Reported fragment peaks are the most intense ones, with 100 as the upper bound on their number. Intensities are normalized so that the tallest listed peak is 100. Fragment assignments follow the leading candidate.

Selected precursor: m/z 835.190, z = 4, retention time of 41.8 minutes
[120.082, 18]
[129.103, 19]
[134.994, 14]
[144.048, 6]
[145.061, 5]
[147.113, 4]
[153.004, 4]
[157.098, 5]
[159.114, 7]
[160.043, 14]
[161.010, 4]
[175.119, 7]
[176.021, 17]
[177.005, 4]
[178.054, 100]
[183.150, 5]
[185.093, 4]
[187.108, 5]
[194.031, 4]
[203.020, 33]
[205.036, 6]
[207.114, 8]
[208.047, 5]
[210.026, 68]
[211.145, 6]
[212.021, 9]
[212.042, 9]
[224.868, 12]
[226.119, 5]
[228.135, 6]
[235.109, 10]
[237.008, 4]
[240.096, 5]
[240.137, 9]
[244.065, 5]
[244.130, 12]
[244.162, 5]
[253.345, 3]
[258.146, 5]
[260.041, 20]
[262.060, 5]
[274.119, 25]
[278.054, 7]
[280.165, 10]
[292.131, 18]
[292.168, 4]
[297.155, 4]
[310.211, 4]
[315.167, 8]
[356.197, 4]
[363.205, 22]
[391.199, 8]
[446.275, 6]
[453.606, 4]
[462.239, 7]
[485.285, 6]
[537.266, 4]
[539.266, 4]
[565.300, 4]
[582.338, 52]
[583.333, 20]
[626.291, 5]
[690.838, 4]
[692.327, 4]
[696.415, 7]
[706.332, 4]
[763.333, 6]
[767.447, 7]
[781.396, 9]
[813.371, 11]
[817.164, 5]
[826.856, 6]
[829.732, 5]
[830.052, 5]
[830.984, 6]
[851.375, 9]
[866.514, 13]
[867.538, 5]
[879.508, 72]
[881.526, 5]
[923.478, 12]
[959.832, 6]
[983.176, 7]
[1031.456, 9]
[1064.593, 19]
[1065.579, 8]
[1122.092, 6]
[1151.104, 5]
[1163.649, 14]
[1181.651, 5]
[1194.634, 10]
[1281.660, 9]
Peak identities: 120.082: F immonium | 175.119: y1 | 207.114: a2 | 226.119: int(SGV-H2O) | 228.135: int(GVA) | 235.109: b2 | 240.137: int(VAS-H2O) | 244.130: int(SGV) | 258.146: int(VAS) | 274.119: b3-H2O | 292.131: b3 | 310.211: int(PIV) | 315.167: int(SGVA) | 363.205: a4 | 391.199: b4 | 462.239: b5 | 485.285: y5 | 582.338: y6 | 879.508: y9 | 983.176: y30^3 | 1064.593: y11 | 1163.649: y12
Putative peptide: FSGVASVESSSGEAFHVGKTPIVGQPSIPGGPVR
Probability correct: 90%
Molecular formula: C148H233N41O47 | Calculated mass: 3336.7103 Da | Cleavages seen: 10 of 33 | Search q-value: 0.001 | Termini: one end was not made by the enzyme

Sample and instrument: Origin (species): Homo sapiens. Enzymatic digestion was performed using trypsin. The mass spectrometer used was Q Exactive HF, with HCD as the fragmentation method.